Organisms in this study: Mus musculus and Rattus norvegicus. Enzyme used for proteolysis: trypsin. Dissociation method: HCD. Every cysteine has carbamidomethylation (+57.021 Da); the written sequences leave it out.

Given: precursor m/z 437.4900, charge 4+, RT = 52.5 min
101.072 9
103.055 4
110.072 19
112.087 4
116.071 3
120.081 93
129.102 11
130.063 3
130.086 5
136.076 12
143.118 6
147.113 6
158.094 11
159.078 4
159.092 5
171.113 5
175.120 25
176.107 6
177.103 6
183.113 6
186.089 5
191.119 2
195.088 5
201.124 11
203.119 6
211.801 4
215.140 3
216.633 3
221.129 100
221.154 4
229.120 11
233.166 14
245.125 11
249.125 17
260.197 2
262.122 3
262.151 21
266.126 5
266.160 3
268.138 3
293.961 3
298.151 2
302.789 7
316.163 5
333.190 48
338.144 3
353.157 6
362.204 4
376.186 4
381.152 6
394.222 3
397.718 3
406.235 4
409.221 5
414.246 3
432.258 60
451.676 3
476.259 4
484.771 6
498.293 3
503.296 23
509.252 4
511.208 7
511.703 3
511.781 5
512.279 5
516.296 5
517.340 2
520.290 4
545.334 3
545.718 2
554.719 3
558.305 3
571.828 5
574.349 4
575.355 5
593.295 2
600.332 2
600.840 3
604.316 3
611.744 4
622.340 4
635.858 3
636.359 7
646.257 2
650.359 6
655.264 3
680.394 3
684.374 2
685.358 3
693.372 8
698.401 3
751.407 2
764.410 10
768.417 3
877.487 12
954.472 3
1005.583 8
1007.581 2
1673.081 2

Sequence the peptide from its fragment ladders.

The precursor ion (m/z 437.4900, charge 4+) has a neutral mass of 1745.931 Da.

y series, C-terminal end first, starting from the mass of water plus a proton (19.018):
y1 175.120: +156.102 = R
y2 262.151: +87.031 = S
y3 333.190: +71.039 = A
y4 432.258: +99.068 = V
y5 503.296: +71.038 = A
y6 650.359: +147.063 = F
y7 764.410: +114.051 = N
y8 877.487: +113.077 = L/I
y9 1005.583: +128.096 = K
The gap from the last y ion to the whole peptide (MH+) is 741.36, which corresponds to an unresolved gap

b fragments, read from the N-terminus, starting with one proton (1.007):
b2 249.125: +248.118 = a gap consistent with F + T
b3 362.204: +113.079 = L/I

Between the cleavages of b 362.204 and y 1005.583, by the precursor mass: 380.16 = an unresolved gap

Sequence with mass gaps: (248.118 Da)L(380.16 Da)KLNFAVASR. L is written for L/I.

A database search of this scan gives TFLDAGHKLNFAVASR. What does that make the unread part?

TF accounts for the 248.118 gap (calc. 248.116).
DAGH accounts for the 380.16 gap (calc. 380.144).
Peptide mass: 1745.921 Da (calculated).

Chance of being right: 99%
Annotation: y1 +R 175.120 | y2 +S 262.151 | y3 +A 333.190 | y4 +V 432.258 | y4++ 216.633 | y5 +A 503.296 | y6 +F 650.359 | y7 +N 764.410 | y8 +L 877.487 | y9 +K 1005.583 | y10++ +H 571.828 | y11++ +G 600.332 | y12++ +A 635.858 | y13++ +D 693.372 | b2 +TF 249.125 | b3 +L 362.204 | y1-NH3 158.094 | y2-NH3 245.125 | y3-NH3 316.163 | y4-H2O 414.246 | y13-H2O++ 684.374 | a2 221.129 | AV-CO internal 143.118 | AS internal 159.078 | AV internal 171.113 | GH internal 195.088 | LD-CO internal 201.124 | LD internal 229.120 | NF internal 262.122 | AGH internal 266.126 | HK internal 266.160 | FLD internal 376.186 | DAGH internal 381.152 | AGHK internal 394.222 | imm. H 110.072 | imm. R-NH3 112.087 | imm. F 120.081